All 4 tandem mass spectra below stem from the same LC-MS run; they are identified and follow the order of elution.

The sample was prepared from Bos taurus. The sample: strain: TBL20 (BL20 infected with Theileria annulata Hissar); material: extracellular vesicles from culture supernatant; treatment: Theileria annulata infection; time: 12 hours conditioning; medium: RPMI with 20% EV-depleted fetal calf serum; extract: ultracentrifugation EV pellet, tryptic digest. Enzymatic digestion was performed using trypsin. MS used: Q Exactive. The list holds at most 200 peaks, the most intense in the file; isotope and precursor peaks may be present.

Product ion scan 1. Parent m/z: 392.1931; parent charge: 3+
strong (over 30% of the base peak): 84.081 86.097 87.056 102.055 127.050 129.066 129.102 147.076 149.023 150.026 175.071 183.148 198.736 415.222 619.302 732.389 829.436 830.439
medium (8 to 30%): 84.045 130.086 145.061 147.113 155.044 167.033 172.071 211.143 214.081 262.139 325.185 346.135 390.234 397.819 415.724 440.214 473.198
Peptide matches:
1. SSGNPLNDKDK (confidence 0.99)
Annotation: [(147.113, "y1"), (262.139, "y2"), (390.234, "y3"), (619.302, "y5"), (732.389, "y6"), (829.436, "y7"), (415.222, "y7 2+"), (175.071, "b2"), (346.135, "b4"), (129.102, "y1-H2O"), (130.086, "y1-NH3"), (214.081, "b3-H2O"), (147.076, "a2"), (127.050, "internal-SG-H2O"), (145.061, "internal-SG"), (172.071, "internal-GN"), (183.148, "internal-PL-CO"), (211.143, "internal-PL"), (325.185, "internal-NPL"), (440.214, "internal-PLND"), (473.198, "internal-NDKD"), (84.081, "immonium K-NH3"), (86.097, "immonium L/I"), (87.056, "immonium N"), (415.724, "y7 2+ 13C"), (830.439, "y7 13C")]

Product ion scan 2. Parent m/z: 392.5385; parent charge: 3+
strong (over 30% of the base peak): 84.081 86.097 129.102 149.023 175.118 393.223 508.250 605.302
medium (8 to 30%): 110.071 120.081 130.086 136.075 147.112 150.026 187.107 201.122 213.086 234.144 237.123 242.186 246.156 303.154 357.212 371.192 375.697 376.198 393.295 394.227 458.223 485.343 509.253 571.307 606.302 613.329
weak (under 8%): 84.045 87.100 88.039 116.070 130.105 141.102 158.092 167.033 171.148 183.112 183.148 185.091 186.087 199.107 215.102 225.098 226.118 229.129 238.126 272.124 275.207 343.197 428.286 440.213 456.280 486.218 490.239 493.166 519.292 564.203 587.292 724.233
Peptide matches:
1. IKDVDPDFAR (confidence 0.98)
Annotation: [(175.118, "y1"), (246.156, "y2"), (508.250, "y4"), (605.302, "y5"), (303.154, "y5 2+"), (242.186, "b2"), (357.212, "b3"), (456.280, "b4"), (571.307, "b5"), (158.092, "y1-NH3"), (229.129, "y2-NH3"), (490.239, "y4-H2O"), (587.292, "y5-H2O"), (428.286, "a4"), (185.091, "internal-DP-CO"), (187.107, "internal-DV-CO"), (213.086, "internal-DP"), (215.102, "internal-DV"), (343.197, "internal-KDV"), (458.223, "internal-KDVD"), (84.081, "immonium K-NH3"), (86.097, "immonium L/I"), (88.039, "immonium D"), (120.081, "immonium F"), (87.100, "immonium L/I 13C"), (509.253, "y4 13C"), (606.302, "y5 13C")]

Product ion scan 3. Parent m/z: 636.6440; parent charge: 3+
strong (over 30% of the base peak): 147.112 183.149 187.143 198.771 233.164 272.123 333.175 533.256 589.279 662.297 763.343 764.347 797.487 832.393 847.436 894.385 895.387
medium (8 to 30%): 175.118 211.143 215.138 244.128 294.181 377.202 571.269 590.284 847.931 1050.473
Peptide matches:
1. GDVLITASTGVMTEAEGEK (confidence 0.90)
Annotation: [(147.112, "y1"), (333.175, "y3"), (533.256, "y5"), (662.297, "y6"), (763.343, "y7"), (894.385, "y8"), (1050.473, "y10"), (272.123, "b3"), (244.128, "a3"), (187.143, "internal-IT-CO"), (215.138, "internal-IT"), (764.347, "y7 13C"), (895.387, "y8 13C")]

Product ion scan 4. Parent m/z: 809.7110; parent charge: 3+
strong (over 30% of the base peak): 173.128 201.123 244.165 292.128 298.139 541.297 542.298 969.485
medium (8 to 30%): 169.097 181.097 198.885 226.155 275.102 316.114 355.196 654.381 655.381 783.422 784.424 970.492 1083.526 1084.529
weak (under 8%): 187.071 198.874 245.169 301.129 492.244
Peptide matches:
1. TVYQYQFNNWNGEELPAEPK (confidence 0.90)
Annotation: [(244.165, "y2"), (541.297, "y5"), (654.381, "y6"), (783.422, "y7"), (969.485, "y9"), (1083.526, "y10"), (201.123, "b2"), (492.244, "b4"), (226.155, "y2-H2O"), (355.196, "y3-H2O"), (173.128, "a2"), (169.097, "internal-PA"), (187.071, "internal-GE"), (292.128, "internal-YQ"), (298.139, "internal-PAE"), (301.129, "internal-NW"), (316.114, "internal-GEE"), (245.169, "y2 13C"), (542.298, "y5 13C"), (655.381, "y6 13C"), (784.424, "y7 13C"), (970.492, "y9 13C"), (1084.529, "y10 13C")]